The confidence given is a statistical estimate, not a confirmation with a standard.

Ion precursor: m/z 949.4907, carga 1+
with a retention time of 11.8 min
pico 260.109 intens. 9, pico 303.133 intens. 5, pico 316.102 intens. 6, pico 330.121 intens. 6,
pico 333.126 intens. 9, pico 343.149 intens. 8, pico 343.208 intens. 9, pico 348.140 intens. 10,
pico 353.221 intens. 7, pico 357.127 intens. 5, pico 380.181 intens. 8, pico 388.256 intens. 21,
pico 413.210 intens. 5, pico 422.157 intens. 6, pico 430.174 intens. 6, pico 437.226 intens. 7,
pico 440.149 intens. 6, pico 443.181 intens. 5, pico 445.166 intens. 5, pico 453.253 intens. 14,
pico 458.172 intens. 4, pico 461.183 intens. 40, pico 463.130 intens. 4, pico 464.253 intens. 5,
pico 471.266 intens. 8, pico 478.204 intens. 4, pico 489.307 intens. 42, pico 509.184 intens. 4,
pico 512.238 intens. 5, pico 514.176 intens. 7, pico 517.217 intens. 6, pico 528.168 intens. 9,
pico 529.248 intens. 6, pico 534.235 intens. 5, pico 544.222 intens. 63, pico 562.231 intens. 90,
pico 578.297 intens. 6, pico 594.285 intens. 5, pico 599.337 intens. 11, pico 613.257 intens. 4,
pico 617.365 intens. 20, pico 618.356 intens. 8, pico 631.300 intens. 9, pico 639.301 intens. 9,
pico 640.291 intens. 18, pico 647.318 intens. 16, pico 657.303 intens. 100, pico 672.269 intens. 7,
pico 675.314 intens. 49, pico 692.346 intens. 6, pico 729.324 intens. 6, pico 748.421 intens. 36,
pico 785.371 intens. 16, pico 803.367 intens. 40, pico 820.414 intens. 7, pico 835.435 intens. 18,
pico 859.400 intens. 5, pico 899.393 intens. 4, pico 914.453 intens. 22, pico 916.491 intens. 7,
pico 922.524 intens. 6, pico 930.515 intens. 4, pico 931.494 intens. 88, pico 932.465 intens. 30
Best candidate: NSMQTIQK
Certainty: very strong
Elemental formula: C38H68N12O14S; Calculated mass: 948.4699 Da; Precursor mass error: +14.3 ppm; Intensity explained: 56%; Bonds covered: 6 of 7; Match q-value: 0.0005; From protein: Keratin, type I cytoskeletal 18 (KRT18, P05783); Position in protein: 400-407; Organism: Homo sapiens
Explained peaks:
pico 260.109 intens. 9 int(MQ), pico 303.133 intens. 5 ?, pico 316.102 intens. 6 ?, pico 330.121 intens. 6 ?,
pico 333.126 intens. 9 b3, pico 343.149 intens. 8 ?, pico 343.208 intens. 9 ?, pico 348.140 intens. 10 ?,
pico 353.221 intens. 7 ?, pico 357.127 intens. 5 ?, pico 380.181 intens. 8 ?, pico 388.256 intens. 21 y3,
pico 413.210 intens. 5 ?, pico 422.157 intens. 6 ?, pico 430.174 intens. 6 ?, pico 437.226 intens. 7 ?,
pico 440.149 intens. 6 ?, pico 443.181 intens. 5 ?, pico 445.166 intens. 5 ?, pico 453.253 intens. 14 ?,
pico 458.172 intens. 4 ?, pico 461.183 intens. 40 b4, pico 463.130 intens. 4 ?, pico 464.253 intens. 5 ?,
pico 471.266 intens. 8 ?, pico 478.204 intens. 4 ?, pico 489.307 intens. 42 y4, pico 509.184 intens. 4 ?,
pico 512.238 intens. 5 ?, pico 514.176 intens. 7 ?, pico 517.217 intens. 6 ?, pico 528.168 intens. 9 ?,
pico 529.248 intens. 6 ?, pico 534.235 intens. 5 a5, pico 544.222 intens. 63 b5-H2O, pico 562.231 intens. 90 b5,
pico 578.297 intens. 6 ?, pico 594.285 intens. 5 ?, pico 599.337 intens. 11 ?, pico 613.257 intens. 4 ?,
pico 617.365 intens. 20 y5, pico 618.356 intens. 8 ?, pico 631.300 intens. 9 ?, pico 639.301 intens. 9 ?,
pico 640.291 intens. 18 ?, pico 647.318 intens. 16 a6, pico 657.303 intens. 100 b6-H2O, pico 672.269 intens. 7 ?,
pico 675.314 intens. 49 b6, pico 692.346 intens. 6 ?, pico 729.324 intens. 6 ?, pico 748.421 intens. 36 ?,
pico 785.371 intens. 16 b7-H2O, pico 803.367 intens. 40 b7, pico 820.414 intens. 7 ?, pico 835.435 intens. 18 y7,
pico 859.400 intens. 5 ?, pico 899.393 intens. 4 ?, pico 914.453 intens. 22 ?, pico 916.491 intens. 7 ?,
pico 922.524 intens. 6 ?, pico 930.515 intens. 4 ?, pico 931.494 intens. 88 ?, pico 932.465 intens. 30 precursor-NH3

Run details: The biological source of the sample is Homo sapiens. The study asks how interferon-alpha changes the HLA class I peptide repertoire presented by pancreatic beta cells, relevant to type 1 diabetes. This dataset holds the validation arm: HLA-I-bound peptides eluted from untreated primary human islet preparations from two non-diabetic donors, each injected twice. No protease was used to prepare these peptides. For these measurements the instrument was timsTOF SCP.